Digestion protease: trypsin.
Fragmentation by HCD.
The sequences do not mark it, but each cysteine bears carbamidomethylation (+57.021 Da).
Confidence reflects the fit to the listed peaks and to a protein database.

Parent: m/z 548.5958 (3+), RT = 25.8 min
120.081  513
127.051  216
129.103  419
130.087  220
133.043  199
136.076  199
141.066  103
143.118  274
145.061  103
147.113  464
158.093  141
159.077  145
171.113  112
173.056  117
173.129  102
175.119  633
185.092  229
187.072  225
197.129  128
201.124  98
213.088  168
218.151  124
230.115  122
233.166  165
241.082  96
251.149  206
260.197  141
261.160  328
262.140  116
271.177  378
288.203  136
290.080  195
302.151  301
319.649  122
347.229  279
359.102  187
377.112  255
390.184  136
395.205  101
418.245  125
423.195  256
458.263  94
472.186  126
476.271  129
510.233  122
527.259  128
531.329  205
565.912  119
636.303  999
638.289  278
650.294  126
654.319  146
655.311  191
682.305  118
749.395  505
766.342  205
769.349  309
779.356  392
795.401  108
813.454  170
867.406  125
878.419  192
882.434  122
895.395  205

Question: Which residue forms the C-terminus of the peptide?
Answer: It is lysine (K).

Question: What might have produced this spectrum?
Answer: GDIHSQQEICESLK
Chance of being right: 0.99

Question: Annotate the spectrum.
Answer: y5 = 636.303, y6 = 749.395, y1 = 147.113, y1-18 = 129.103, y3 = 347.229, b6 = 638.289, b4 = 423.195, internal CES = 377.112, y1-17 = 130.087, b7 = 766.342, b8 = 895.395, imm C(cam) = 133.043, y7 = 878.419, internal CES-18 = 359.102, y2 = 260.197, y4 = 476.271, b5 = 510.233, b6^2 = 319.649, b2 = 173.056, a2 = 145.061, a4 = 395.205, y4-18 = 458.263

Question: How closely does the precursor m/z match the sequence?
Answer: The error is +2.1 ppm, given a calculated m/z of 548.5946.